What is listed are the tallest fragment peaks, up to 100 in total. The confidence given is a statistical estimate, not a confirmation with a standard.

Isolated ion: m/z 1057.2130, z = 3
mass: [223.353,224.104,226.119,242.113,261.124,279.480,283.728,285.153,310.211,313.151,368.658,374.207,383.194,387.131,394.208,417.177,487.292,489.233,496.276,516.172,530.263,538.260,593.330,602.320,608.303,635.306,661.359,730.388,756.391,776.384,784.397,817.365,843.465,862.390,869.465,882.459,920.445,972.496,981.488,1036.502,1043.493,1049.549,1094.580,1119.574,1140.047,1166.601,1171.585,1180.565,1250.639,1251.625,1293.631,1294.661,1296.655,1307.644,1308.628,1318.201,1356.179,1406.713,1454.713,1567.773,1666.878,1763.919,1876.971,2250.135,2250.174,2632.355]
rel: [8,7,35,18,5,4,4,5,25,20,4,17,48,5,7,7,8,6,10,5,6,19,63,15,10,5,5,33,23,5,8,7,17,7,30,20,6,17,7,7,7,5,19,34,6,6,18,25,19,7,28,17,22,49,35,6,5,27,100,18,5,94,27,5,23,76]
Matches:
* GSPAPQPGIDPYILPVIFGMFEIHPTTFK: 90%
Mods: none; Calculated mass: 3168.6358 Da; Mass error: -5.9 ppm; Explained intensity: 75%; Bond coverage: 19 of 28; Order not fixed by the main ion series: G1-P3, P5-Q6, G8-D10, P11-Y12, T26-K29
Matched peaks: 224.104 b3-H2O, 226.119 PQ internal, 242.113 b3, 261.124 PY internal, 285.153 a4, 310.211 LPV internal, 313.151 b4, 374.207 PYI internal, 383.194 PGID internal, 394.208 PAPQ internal, 487.292 PYIL internal, 489.233 IDPY internal, 496.276 y4, 538.260 b6, 593.330 y5, 608.303 PQPGID internal, 635.306 b7, 730.388 y6, 784.397 y13++, 843.465 y7, 882.459 y15++, 920.445 b10, 972.496 y8, 1119.574 y9, 1180.565 b12, 1250.639 y10, 1293.631 b13, 1307.644 y11, 1406.713 b14, 1454.713 y12, 1567.773 y13, 1666.878 y14, 1763.919 y15, 1876.971 y16, 2250.174 y19, 2632.355 y23

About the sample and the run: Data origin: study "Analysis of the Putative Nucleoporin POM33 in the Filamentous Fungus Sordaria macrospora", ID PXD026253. Sample origin: Sordaria macrospora. Sample details: material: mycelium; medium: biomalt maize medium (BMM), liquid; time: 3 days growth; extract: anti-TagRFP-T pulldown, in-gel tryptic digest. The peptides result from digestion with trypsin. Mass spectrometer: Q Exactive HF. Processing: isotope clusters collapsed and converted to charge 1; other peaks left as measured.